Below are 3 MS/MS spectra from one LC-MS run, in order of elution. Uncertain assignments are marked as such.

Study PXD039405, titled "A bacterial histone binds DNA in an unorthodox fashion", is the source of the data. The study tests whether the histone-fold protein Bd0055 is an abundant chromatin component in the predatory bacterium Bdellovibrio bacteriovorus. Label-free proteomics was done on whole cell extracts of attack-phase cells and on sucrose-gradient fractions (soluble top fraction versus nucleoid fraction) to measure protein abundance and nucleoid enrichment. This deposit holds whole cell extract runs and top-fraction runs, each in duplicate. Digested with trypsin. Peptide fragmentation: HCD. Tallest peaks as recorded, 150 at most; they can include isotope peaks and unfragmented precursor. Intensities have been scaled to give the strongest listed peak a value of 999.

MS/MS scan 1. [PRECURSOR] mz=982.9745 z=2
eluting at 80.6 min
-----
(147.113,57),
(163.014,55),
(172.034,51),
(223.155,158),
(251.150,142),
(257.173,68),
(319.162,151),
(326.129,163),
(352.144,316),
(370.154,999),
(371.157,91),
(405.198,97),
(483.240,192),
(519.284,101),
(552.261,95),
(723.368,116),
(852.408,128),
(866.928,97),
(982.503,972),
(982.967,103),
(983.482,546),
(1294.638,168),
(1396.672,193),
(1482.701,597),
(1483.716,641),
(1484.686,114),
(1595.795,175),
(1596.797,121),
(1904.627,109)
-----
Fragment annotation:
147.11,y1
319.16,y3
723.37,y6
852.41,y7
1294.64,y13
1482.70,y15
1595.80,y16
866.93,y17^2+
370.15,b3
483.24,b4
352.14,b3-H2O
552.26,b5-H2O
982.97,parent^2+
223.16,int. HI-CO
251.15,int. HI
519.28,int. LEYL
371.16,b3 13C
1483.72,y15 13C
1596.80,y16 13C
First choice: MTHISTGGGASLEYLQGDK (very likely, 90%)
Chemical formula: C83H133N23O30S
Matched intensity: 65%
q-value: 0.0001
Protein match: Phosphoglycerate kinase (pgk, P62410)
Protein's organism: Bdellovibrio bacteriovorus

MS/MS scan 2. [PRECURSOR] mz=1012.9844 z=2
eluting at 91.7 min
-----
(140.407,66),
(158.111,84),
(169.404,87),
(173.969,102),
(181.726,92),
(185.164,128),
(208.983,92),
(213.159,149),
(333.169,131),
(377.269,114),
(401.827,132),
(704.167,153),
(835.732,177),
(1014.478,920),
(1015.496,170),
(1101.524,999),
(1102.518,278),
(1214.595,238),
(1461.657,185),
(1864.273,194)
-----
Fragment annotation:
1101.52,y10
1214.60,y11
1461.66,y13
213.16,b2
185.16,a2
1102.52,y10 13C
First choice: IVYSTC(cam)SISPAENDDVVR (toss-up, 60%); else something unlisted (toss-up, 40%)

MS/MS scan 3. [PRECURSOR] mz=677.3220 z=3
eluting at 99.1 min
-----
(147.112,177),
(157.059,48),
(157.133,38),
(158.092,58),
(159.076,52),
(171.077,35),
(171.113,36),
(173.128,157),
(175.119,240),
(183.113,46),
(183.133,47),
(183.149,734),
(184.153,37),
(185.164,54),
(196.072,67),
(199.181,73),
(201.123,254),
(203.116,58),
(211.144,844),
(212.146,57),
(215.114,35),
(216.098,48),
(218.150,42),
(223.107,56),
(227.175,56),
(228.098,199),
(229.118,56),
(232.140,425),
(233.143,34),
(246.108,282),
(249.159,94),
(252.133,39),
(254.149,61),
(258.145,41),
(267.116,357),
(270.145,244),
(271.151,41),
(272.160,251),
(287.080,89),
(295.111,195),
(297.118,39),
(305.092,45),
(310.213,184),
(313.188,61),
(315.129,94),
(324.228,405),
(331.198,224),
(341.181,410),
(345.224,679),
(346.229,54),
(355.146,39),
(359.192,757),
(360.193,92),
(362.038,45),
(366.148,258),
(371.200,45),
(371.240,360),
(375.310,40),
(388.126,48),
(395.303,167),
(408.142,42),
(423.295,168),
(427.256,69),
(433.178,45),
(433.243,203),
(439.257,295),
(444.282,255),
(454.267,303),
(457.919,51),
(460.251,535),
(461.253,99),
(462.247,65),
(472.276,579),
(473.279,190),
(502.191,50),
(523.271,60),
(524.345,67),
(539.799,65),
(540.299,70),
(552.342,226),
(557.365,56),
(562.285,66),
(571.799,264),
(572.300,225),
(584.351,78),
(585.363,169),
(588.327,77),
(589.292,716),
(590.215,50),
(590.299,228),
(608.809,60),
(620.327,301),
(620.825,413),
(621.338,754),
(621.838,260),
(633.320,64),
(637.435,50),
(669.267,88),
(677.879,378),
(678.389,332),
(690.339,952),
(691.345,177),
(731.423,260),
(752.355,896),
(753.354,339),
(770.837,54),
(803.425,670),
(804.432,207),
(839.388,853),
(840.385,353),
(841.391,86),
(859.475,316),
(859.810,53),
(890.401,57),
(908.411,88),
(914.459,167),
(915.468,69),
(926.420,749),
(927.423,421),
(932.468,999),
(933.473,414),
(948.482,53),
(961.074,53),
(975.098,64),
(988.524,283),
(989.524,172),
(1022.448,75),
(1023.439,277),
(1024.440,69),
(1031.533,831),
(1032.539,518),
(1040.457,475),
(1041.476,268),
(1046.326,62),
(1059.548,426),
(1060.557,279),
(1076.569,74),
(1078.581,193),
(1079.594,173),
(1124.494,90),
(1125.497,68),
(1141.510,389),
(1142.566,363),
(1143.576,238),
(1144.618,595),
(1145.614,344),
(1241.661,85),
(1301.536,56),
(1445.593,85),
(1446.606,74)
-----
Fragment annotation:
175.12,y1
232.14,y2
345.22,y3
460.25,y4
589.29,y5
752.36,y6
839.39,y7
926.42,y8
1040.46,y9
1141.51,y10
1301.54,y11
1445.59,y13
201.12,b2
359.19,b4
472.28,b5
585.36,b6
158.09,y1-NH3
215.11,y2-NH3
908.41,y8-H2O
1022.45,y9-H2O
1023.44,y9-NH3
1124.49,y10-NH3
770.84,y14-H2O^2+
183.11,b2-H2O
270.15,b3-H2O
341.18,b4-H2O
454.27,b5-H2O
173.13,a2
331.20,a4
444.28,a5
557.37,a6
228.10,int. SSA-H2O
246.11,int. SSA
254.15,int. SAL-H2O
258.15,int. IGS
272.16,int. SAL
287.08,int. GSC(cam)-H2O
305.09,int. GSC(cam)
408.14,int. YED
233.14,y2 13C
271.15,b3-H2O 13C
346.23,y3 13C
360.19,b4 13C
461.25,y4 13C
473.28,b5 13C
590.30,y5 13C
753.35,y6 13C
840.39,y7 13C
841.39,y7 13C2
927.42,y8 13C
1024.44,y9-NH3 13C
1125.50,y10-NH3 13C
1446.61,y13 13C
First choice: ISSALIGSC(cam)TNSSYEDIGR (near certain, 99%)
Chemical formula: C83H136N24O33S
Matched intensity: 41%
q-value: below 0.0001
Apparently also in the isolation window: LPLVELGAENTAK, charge 2, m/z 677.88; its peaks: y1 147.11, b2 211.14, y2 218.15, b3 324.23, b4 423.30, y4 433.24, b5 552.34, y5 562.29, y6 633.32, y7 690.34, y8 803.43, y9 932.47, y10 1031.53, y11 1144.62